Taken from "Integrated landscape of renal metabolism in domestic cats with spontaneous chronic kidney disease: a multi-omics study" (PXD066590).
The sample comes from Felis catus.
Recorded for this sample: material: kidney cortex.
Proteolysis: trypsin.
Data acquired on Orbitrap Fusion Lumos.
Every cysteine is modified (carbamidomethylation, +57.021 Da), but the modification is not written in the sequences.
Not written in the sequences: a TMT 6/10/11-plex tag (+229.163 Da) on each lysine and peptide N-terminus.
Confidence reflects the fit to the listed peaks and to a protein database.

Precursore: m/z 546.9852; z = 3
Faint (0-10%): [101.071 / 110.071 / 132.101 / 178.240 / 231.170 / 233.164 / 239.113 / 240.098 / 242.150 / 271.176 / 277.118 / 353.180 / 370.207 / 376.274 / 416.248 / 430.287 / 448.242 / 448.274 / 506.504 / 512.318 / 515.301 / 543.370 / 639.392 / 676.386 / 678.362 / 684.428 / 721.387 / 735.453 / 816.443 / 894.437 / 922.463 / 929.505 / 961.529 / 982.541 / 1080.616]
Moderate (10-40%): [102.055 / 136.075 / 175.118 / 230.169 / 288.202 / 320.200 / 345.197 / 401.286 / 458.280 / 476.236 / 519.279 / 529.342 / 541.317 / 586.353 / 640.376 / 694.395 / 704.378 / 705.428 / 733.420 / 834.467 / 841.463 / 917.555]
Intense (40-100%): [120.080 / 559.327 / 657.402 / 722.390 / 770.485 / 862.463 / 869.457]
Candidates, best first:
- DITYFIQQLLR: very high, 99%
Mods: only the fixed ones
Formula: C74[13C]4H124N17[15N]O20
Precursor error: -0.4 ppm
Matched intensity: 62%
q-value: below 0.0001
Order not fixed by the main ion series: none
Annotated peaks: y1 = 175.118 | y2 = 288.202 | y3 = 401.286 | y4 = 529.342 | y5 = 657.402 | y6 = 770.485 | y7 = 917.555 | y8 = 1080.616 | b1 = 345.197 | b2 = 458.280 | b3 = 559.327 | b4 = 722.390 | b5 = 869.457 | b6 = 982.541 | y2-NH3 = 271.176 | y4-NH3 = 512.318 | y5-NH3 = 640.376 | b4-H2O = 704.378 | a2 = 430.287 | a4 = 694.395 | a5 = 841.463 | internal IQ = 242.150 | internal IQQ = 370.207 | imm(Q) = 101.071 | imm(F) = 120.080 | imm(Y) = 136.075 | intact tag = 230.169